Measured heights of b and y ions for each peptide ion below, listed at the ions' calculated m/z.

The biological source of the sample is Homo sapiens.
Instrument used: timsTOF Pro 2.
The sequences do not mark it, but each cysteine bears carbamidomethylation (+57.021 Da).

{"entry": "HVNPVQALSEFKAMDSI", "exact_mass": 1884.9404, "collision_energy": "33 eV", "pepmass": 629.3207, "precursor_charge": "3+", "data": [[237.135, 388, "b2"], [274.153, 906, "b5(2+)"], [338.182, 1000, "b6(2+)"], [351.178, 553, "b3"], [373.701, 329, "b7(2+)"], [448.230, 541, "b4"], [536.238, 129, "y5"], [547.299, 565, "b5"], [611.814, 306, "b11(2+)"], [664.333, 235, "y6"], [675.357, 282, "b6"], [746.394, 459, "b7"], [811.402, 247, "y7"], [877.930, 624, "b16(2+)"], [940.444, 118, "y8"], [1027.476, 318, "y9"], [1075.553, 435, "b10"]]}

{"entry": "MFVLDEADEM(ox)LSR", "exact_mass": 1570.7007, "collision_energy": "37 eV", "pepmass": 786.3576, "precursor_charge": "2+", "data": [[262.151, 515, "y2"], [279.116, 414, "b2"], [375.235, 111, "y3"], [378.185, 697, "b3"], [491.269, 455, "b4"], [522.270, 212, "y4"], [606.296, 1000, "b5"], [651.313, 667, "y5"], [766.340, 535, "y6"], [806.375, 252, "b7"], [837.377, 596, "y7"], [966.420, 293, "y8"], [1050.445, 101, "b9"], [1081.447, 565, "y9"], [1194.531, 788, "y10"], [1293.599, 485, "y11"]]}

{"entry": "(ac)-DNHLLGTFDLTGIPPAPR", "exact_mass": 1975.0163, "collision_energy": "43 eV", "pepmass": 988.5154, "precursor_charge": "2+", "data": [[440.262, 128, "y4"], [537.314, 1000, "y5"], [707.420, 512, "y7"], [921.552, 674, "y9"], [1036.579, 535, "y10"], [1284.695, 244, "y12"], [1341.716, 616, "y13"], [1454.800, 349, "y14"]]}

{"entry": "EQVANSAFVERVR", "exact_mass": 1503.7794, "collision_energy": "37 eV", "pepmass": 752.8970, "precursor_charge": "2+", "data": [[258.108, 918, "b2"], [357.177, 224, "b3"], [430.288, 1000, "y3"], [542.257, 877, "b5"], [559.331, 653, "y4"], [963.537, 224, "y8"], [1077.580, 224, "y9"], [1330.675, 918, "b12"]]}

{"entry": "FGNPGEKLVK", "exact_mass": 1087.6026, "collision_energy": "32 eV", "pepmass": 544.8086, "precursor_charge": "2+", "data": [[147.113, 931, "y1"], [319.140, 448, "b3"], [416.193, 1000, "b4"], [487.360, 621, "y4"], [602.257, 845, "b6"], [616.403, 845, "y5"], [673.424, 483, "y6"], [730.352, 724, "b7"], [770.477, 862, "y7"], [884.520, 207, "y8"], [941.541, 172, "y9"]]}

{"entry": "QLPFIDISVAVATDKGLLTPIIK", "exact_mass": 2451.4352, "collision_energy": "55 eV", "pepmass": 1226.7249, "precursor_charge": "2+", "data": [[470.334, 403, "y4"], [571.381, 167, "y5"], [599.355, 292, "b5"], [714.382, 361, "b6"], [797.549, 1000, "y7"], [827.466, 194, "b7"], [982.666, 333, "y9"], [1183.672, 153, "b11"], [1269.778, 333, "y12"], [1368.846, 458, "y13"], [1538.952, 153, "y15"]]}

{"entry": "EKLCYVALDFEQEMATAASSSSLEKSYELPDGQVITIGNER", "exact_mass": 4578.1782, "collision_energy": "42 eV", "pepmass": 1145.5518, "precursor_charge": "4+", "data": [[418.204, 172, "y3"], [475.226, 280, "y4"], [543.799, 172, "y10(2+)"], [588.310, 146, "y5"], [649.839, 1000, "y12(2+)"], [689.358, 185, "y6"], [706.381, 166, "y13(2+)"], [793.391, 64, "b6"], [802.442, 248, "y7"], [813.379, 153, "b13(2+)"], [852.434, 204, "y15(2+)"], [864.428, 134, "b7"], [901.510, 312, "y8"], [914.418, 76, "b15(2+)"], [977.512, 70, "b8"], [1029.569, 408, "y9"], [1035.979, 89, "b18(2+)"], [1079.495, 153, "b19(2+)"], [1168.092, 76, "y21(2+)"], [1201.617, 64, "y11"], [1211.608, 140, "y22(2+)"], [1255.125, 261, "y23(2+)"], [1290.643, 76, "y24(2+)"], [1298.670, 268, "y12"], [1326.162, 242, "y25(2+)"], [1368.650, 127, "b11"], [1376.685, 185, "y26(2+)"], [1411.754, 64, "y13"], [1412.204, 210, "y27(2+)"], [1438.670, 89, "b26(2+)"], [1520.202, 318, "b27(2+)"], [1540.797, 70, "y14"], [1584.723, 64, "b28(2+)"], [1641.265, 338, "b29(2+)"]]}